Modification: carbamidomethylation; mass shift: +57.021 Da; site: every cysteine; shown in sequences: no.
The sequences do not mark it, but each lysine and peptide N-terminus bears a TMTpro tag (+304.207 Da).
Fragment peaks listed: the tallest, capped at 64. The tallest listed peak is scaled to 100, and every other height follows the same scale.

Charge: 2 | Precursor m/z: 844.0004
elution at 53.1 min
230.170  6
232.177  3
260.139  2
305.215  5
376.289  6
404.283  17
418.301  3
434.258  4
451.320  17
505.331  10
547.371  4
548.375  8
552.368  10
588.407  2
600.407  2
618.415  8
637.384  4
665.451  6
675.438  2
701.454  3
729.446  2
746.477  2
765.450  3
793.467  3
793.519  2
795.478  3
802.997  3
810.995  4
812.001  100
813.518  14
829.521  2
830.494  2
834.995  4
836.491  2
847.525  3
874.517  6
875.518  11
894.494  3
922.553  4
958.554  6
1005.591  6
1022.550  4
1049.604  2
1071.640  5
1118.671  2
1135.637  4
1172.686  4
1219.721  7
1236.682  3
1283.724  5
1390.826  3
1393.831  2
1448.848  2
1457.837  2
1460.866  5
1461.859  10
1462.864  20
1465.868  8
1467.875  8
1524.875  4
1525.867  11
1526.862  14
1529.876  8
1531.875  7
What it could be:
- VTLM[Oxidation]EQLTK	99%
PTMs: oxidation on M4
Molecular formula: C62[13C]14H133N13[15N]4O22S
Calculated monoisotopic mass: 1685.9883 Da
Source protein: Glucose 1,6-bisphosphate synthase (Pgm2l1, Q8CAA7)
Organism: Mus musculus
Observed mass: 1685.986 Da
Residues whose order the peaks leave open: none
Ion assignments:
305.215: intact tag
376.289: a1
404.283: b1
451.320: y1
505.331: b2
552.368: y2
600.407: b3-H2O
618.415: b3
665.451: y3
701.454: b4-CH4SO
765.450: b4
812.001: p-CH4SO++
830.494: b5-CH4SO
834.995: p-H2O++
894.494: b5
922.553: y5
958.554: b6-CH4SO
1005.591: y6-CH4SO
1022.550: b6
1071.640: b7-CH4SO
1118.671: y7-CH4SO
1135.637: b7
1172.686: b8-CH4SO
1219.721: y8-CH4SO
1236.682: b8
1283.724: y8

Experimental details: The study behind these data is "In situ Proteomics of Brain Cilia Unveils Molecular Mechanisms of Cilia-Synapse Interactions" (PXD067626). Sample: Mus musculus. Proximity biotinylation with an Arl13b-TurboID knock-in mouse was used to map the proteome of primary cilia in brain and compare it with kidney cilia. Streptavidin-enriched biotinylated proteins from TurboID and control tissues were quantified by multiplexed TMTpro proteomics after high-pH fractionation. The protease here was trypsin. Ions fragmented via HCD.